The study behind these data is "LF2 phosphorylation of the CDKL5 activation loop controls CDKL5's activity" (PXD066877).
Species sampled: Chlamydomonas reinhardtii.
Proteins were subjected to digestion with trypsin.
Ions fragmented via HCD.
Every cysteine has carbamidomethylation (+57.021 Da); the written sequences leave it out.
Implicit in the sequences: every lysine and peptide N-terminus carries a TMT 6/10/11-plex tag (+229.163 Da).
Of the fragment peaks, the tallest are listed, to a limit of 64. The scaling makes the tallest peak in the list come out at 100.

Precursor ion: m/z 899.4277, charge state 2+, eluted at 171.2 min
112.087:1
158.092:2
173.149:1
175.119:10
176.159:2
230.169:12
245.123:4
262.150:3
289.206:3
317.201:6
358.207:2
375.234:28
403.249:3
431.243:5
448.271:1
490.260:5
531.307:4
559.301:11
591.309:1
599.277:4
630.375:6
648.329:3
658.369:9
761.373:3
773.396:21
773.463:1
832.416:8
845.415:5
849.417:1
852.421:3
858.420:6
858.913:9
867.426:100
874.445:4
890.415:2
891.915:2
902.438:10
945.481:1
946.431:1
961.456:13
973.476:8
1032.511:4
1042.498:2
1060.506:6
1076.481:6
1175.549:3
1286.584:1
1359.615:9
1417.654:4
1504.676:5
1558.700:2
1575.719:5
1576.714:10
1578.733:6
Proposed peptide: SNQVDEASM[Oxidation]TDLSR
Probability: 99%
Other contenders: n/a
Chemical formula: C68[13C]4H121N20[15N]O30S
Precursor error: -0.3 ppm
Protein match: non-specific serine/threonine protein kinase (CHLRE_05g232750v5, Q6UPR2)
Position in protein: 482-495
Species: Chlamydomonas reinhardtii
Order not fixed by the main ion series: none
Annotation: 112.087: Imm-R-NH3; 158.092: y1-NH3; 175.119: y1; 230.169: cleaved tag; 245.123: y2-NH3; 262.150: y2; 289.206: a1; 317.201: b1; 358.207: y3-NH3; 375.234: y3; 403.249: a2; 431.243: b2; 490.260: y4; 531.307: a3; 559.301: b3; 591.309: y5; 630.375: a4; 658.369: b4; 761.373: y7-CH4SO; 773.396: b5; 832.416: y8-CH4SO; 867.426: precursor-CH4SO++; 874.445: a6; 890.415: precursor-H2O++; 902.438: b6; 945.481: a7; 961.456: y9-CH4SO; 973.476: b7; 1032.511: a8; 1042.498: b8-H2O; 1060.506: b8; 1076.481: y10-CH4SO; 1175.549: y11-CH4SO; 1359.615: b11-CH4SO; 1417.654: y13-CH4SO